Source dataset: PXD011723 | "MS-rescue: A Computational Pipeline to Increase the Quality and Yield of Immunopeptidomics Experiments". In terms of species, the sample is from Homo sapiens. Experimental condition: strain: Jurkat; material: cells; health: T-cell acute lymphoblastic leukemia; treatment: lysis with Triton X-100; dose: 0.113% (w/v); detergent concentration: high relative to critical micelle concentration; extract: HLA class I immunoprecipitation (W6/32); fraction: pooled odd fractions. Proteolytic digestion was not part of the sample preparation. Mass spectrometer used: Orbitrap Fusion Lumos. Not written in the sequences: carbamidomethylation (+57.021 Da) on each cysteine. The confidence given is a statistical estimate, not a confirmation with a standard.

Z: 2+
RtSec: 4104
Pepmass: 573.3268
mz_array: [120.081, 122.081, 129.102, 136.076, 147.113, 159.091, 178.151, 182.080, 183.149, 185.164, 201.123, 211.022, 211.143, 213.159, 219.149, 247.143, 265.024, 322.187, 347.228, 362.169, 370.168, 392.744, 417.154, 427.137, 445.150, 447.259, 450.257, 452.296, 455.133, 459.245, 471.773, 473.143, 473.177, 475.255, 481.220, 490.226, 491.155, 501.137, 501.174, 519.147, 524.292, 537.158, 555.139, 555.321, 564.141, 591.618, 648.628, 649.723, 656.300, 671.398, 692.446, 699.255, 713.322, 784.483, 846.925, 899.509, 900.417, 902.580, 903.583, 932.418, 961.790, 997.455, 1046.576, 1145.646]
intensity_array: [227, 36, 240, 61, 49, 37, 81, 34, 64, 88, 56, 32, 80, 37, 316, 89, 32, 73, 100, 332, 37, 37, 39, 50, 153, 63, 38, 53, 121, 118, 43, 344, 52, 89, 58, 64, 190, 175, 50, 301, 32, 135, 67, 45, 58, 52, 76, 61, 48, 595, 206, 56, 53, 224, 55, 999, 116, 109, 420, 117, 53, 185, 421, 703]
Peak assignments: 322.187 is y2 +RF | 459.245 is y3 +H | 671.398 is y5 +VI | 784.483 is y6 +I | 392.744 is y6(2+) | 899.509 is y7 +D | 450.257 is y7(2+) | 1046.576 is y8 +F | 247.143 is b2 +VF | 362.169 is b3 +D | 475.255 is b4 +I | 219.149 is a2 | 447.259 is a4 | 1145.646 is prec | 120.081 is Imm-F
Candidate peptides: {"VFDIVIHRF": "99%"}
Modifications: none
Calculated mass: 1144.6393 Da
Intensity explained: 48%
Backbone bonds with an ion: 6 of 8
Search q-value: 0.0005
Source protein: Mediator of RNA polymerase II transcription subunit 23 (MED23, Q9ULK4)
Position in protein: 966-974
Taxon: Homo sapiens
Neutral mass: 1144.639 Da
Order not shown by the fragments: V5-I6, R8-F9